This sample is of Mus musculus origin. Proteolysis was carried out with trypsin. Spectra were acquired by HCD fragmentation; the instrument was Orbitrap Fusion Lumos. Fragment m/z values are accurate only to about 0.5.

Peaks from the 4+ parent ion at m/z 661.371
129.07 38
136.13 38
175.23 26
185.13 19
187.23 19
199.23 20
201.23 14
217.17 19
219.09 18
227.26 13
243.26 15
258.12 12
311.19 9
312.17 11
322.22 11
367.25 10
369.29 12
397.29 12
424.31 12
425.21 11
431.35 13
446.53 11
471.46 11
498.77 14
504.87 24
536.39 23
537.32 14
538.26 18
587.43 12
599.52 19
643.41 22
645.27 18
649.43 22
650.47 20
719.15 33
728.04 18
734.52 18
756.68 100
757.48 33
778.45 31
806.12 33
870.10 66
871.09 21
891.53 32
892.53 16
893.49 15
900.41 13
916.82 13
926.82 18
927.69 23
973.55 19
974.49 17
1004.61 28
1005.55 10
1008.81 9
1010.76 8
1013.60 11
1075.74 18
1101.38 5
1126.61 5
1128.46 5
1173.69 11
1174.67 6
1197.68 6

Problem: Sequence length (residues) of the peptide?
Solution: Its length is 25 residues.

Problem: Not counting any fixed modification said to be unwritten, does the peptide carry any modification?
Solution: No, there is none to report.

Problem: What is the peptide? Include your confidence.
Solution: {"QEALLAAISEKDANIALLELSSSKK": "near certain, 99%"}

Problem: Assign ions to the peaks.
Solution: y1-H2O = 129.07, b2 = 258.12, b3-H2O = 311.19, b3-NH3 = 312.17, b4-H2O = 424.31, y5 = 536.39, b5-NH3 or y10²⁺ = 538.26, y6 = 649.43, b14-H2O²⁺ = 719.15, b14²⁺ = 728.04, y7 = 778.45, y8 = 891.53, y8 M+1 = 892.53, y18²⁺ = 973.55, y9 = 1004.61, y9 M+1 = 1005.55, y10 = 1075.74, y21²⁺ = 1101.38, a11 = 1126.61

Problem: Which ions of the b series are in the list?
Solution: b2 and b14.

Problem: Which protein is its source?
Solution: ELKS/Rab6-interacting/CAST family member 1 (Erc1, Q99MI1), residues 932 to 956.

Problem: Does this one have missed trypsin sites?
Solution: No cut occurred after K11 and K24, so the count is 2.

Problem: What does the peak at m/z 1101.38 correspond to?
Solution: The peak at m/z 1101.38 is the ion y21²⁺, which here means the last 21 residues (LAAISEKDANIALLELSSSKK), charge 2+.